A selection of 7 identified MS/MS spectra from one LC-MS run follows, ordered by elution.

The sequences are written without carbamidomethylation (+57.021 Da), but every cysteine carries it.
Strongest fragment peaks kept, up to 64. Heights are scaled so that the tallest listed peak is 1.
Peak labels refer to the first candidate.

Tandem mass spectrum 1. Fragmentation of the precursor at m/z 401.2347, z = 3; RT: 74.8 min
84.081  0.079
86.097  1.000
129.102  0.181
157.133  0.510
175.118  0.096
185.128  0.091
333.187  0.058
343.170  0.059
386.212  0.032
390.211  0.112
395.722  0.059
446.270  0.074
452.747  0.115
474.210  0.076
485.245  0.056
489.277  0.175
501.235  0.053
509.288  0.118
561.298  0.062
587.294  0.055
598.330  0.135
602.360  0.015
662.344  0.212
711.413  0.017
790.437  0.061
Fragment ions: 84.081 is immonium K-NH3, 86.097 is immonium L/I, 157.133 is a2, 175.118 is y1, 185.128 is b2, 333.187 is y3, 395.722 is y7²⁺, 446.270 is y4, 452.747 is y8²⁺, 509.288 is y9²⁺, 561.298 is y5, 662.344 is y6, 790.437 is y7
Peptide: ALLNKTDLSAR 0.99
Modified residues: none

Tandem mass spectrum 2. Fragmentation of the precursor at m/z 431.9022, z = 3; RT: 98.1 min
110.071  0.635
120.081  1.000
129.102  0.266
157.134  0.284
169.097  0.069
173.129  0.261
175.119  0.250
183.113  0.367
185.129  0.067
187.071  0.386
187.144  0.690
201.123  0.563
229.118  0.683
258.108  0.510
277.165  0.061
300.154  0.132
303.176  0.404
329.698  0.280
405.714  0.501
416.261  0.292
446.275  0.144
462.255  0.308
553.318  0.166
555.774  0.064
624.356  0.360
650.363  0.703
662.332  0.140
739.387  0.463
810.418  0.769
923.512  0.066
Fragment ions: 110.071 is immonium H, 157.134 is internal AL-CO, 175.119 is y1, 185.129 is internal AL, 187.071 is internal DA, 201.123 is a2, 229.118 is b2, 258.108 is internal DAA, 277.165 is y5²⁺, 300.154 is b3, 303.176 is y3, 405.714 is y8²⁺, 416.261 is y4, 462.255 is y9²⁺, 553.318 is y5, 624.356 is y6, 739.387 is y7, 810.418 is y8, 923.512 is y9
Peptide: LDAALADAHLGAR 0.99
Modified residues: none

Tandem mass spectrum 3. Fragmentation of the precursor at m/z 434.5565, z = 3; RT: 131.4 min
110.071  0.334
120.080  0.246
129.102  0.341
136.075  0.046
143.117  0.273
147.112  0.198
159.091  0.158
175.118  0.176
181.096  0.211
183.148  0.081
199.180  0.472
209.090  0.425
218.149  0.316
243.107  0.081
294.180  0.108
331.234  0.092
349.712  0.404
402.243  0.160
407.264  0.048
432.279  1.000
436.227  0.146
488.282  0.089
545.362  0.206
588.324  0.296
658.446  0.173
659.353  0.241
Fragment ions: 159.091 is immonium W, 175.118 is y1, 243.107 is b2, 402.243 is y3, 588.324 is y4, 659.353 is y5
Peptide: NQSEAIAWNLR 0.99
Modified residues: none

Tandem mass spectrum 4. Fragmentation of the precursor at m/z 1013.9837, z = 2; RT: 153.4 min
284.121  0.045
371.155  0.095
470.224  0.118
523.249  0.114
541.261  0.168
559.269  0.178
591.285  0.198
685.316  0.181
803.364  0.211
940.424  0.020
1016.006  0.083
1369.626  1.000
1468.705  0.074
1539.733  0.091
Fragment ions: 284.121 is b3-H2O, 371.155 is b4-H2O, 470.224 is b5-H2O, 541.261 is b6-H2O, 559.269 is b6, 591.285 is y5, 685.316 is y12²⁺, 803.364 is y7, 940.424 is y8, 1369.626 is y12, 1468.705 is y13, 1539.733 is y14
Peptide: DSVSVAVPANFHPDFRDPG 0.90
Modified residues: none

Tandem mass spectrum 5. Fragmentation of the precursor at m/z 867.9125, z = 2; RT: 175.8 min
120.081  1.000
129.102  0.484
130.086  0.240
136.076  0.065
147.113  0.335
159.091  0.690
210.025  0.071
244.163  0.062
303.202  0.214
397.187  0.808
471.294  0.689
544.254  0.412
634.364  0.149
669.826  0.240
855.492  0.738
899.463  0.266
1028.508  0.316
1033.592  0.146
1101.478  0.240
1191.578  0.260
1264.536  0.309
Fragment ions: 120.081 is immonium F, 129.102 is y1-H2O, 130.086 is y1-NH3, 136.076 is immonium Y, 147.113 is y1, 159.091 is immonium W, 303.202 is y3, 397.187 is b3, 471.294 is y5, 544.254 is b4, 669.826 is y11²⁺, 899.463 is y8, 1028.508 is y9, 1101.478 is b8, 1191.578 is y10, 1264.536 is b9
Peptide: [Gln->pyro-Glu]-QVWFYEHQYPAGVK 0.90
Modified residues: cyclisation to pyroglutamate on the N-terminus

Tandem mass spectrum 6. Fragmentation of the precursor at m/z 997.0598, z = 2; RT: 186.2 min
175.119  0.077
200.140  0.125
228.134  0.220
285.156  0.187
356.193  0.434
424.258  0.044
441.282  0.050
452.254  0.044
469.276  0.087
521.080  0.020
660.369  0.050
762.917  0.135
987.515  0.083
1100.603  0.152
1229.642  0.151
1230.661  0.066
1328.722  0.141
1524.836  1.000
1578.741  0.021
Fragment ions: 175.119 is y1, 200.140 is a2, 228.134 is b2, 285.156 is b3, 356.193 is b4, 441.282 is a5, 452.254 is b5-NH3, 469.276 is b5, 660.369 is y6, 762.917 is y15²⁺, 1100.603 is y11, 1229.642 is y12, 1328.722 is y13, 1524.836 is y15
Peptide: NIGALPVVEGGQVVGIVSER 0.90
Modified residues: none

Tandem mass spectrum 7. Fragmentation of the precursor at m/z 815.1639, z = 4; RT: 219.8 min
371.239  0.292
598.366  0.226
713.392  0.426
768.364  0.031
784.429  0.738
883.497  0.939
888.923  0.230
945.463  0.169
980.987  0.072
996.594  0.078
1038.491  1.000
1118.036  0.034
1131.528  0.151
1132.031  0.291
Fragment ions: 371.239 is y3, 598.366 is y5, 713.392 is y6, 784.429 is y7, 883.497 is y8, 888.923 is b17²⁺, 945.463 is b18²⁺, 1038.491 is b20²⁺, 1131.528 is b21²⁺, 1132.031 is b21²⁺ M+1
Peptide: AGEVLFSPSHHQVNASDLADWIVADNLPVR 0.90
Modified residues: none

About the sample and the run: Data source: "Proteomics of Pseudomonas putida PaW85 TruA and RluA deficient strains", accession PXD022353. Source organism: Pseudomonas putida KT2440. The sample: strain: PaW85 (KT2440 isogenic); material: whole cells; genotype: wild type; medium: M9 glucose + casamino acids; time: mid-log phase. The digesting enzyme was trypsin. Spectra were acquired on LTQ Orbitrap XL.